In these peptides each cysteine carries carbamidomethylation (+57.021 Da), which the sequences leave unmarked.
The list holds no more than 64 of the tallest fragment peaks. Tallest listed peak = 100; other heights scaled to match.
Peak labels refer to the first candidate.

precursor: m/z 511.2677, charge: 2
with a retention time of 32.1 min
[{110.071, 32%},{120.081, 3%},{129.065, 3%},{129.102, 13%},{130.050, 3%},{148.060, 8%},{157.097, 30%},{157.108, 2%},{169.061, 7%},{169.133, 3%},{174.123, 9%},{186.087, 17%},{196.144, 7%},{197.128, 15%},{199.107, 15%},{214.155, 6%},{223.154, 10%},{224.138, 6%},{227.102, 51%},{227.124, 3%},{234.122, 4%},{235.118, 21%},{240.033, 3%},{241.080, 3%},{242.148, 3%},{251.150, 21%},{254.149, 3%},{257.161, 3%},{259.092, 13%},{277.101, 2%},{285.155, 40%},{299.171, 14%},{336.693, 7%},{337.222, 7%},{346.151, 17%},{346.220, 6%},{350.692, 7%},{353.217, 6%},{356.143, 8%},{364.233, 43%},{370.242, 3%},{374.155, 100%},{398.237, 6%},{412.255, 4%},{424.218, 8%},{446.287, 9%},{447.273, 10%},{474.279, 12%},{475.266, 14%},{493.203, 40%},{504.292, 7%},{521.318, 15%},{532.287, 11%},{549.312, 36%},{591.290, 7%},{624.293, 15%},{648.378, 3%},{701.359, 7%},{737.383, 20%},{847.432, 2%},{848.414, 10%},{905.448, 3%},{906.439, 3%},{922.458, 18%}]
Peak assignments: y1 = 148.060, y2 = 277.101, y3 = 374.155, y5 = 624.293, y6 = 737.383, y8 = 922.458, b2 = 157.097, b3 = 285.155, b4 = 398.237, b6 = 648.378, y1-H2O = 130.050, y2-H2O = 259.092, y3-H2O = 356.143, y4-H2O = 493.203, y7-H2O = 847.432, y7-NH3 = 848.414, y7-H2O²⁺ = 424.218, a2 = 129.102, a3 = 257.161, a4 = 370.242, int GQ = 186.087, int PE-CO = 199.107, int QI-CO = 214.155, int LH-CO = 223.154, int PE = 227.102, int HP = 235.118, int QI = 242.148, int LH = 251.150, int GQI = 299.171, int ILH = 364.233, int GQIL = 412.255, H immonium = 110.071
Peptide: VGQILHPEE - 0.99
Mods: none
Calculated monoisotopic mass: 1020.5240 Da
Intensity explained: 70%
From protein: Porphobilinogen deaminase (HMBS, P08397)
Precursor neutral mass: 1020.521 Da
Order taken from the database: L5-H6

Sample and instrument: organism=Homo sapiens. Fragmentation by HCD.